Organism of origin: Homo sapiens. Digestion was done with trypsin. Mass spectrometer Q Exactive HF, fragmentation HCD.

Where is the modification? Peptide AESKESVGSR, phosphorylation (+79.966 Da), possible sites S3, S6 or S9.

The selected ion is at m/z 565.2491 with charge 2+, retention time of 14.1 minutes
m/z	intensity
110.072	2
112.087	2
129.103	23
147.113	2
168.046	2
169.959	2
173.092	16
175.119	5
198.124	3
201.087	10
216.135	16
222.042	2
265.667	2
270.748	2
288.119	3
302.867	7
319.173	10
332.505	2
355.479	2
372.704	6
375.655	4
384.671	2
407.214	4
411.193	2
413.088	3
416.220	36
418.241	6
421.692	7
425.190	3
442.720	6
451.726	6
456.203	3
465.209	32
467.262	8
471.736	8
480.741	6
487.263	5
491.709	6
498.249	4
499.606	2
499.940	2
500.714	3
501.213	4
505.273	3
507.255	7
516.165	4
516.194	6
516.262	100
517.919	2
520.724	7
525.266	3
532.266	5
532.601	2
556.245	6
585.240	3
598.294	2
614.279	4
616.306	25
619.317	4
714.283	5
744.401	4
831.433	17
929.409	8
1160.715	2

Site assignment: S6 (AESKES(ph)VGSR). S6 fits y7^2+ at 421.692, y5 at 585.240 and y6 at 714.283; the alternative, S3, fails to. y3 at 319.173 and y4 at 418.241: consistent with S6, not with S9.

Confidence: 99%
Marked peaks:
* 112.087 = Imm-R-17
* 173.092 = a2
* 175.119 = y1
* 198.124 = SK-18 internal
* 201.087 = b2
* 216.135 = SK internal
* 288.119 = b3
* 319.173 = y3
* 372.704 = y7-98^2+
* 418.241 = y4
* 421.692 = y7^2+
* 456.203 = y8-18^2+
* 465.209 = y8^2+
* 480.741 = y9-98^2+
* 487.263 = y5-98
* 516.262 = precursor-98^2+
* 520.724 = y9-18^2+
* 556.245 = precursor-18^2+
* 585.240 = y5
* 614.279 = b6-98
* 616.306 = y6-98
* 714.283 = y6
* 744.401 = y7-98
* 831.433 = y8-98
* 929.409 = y8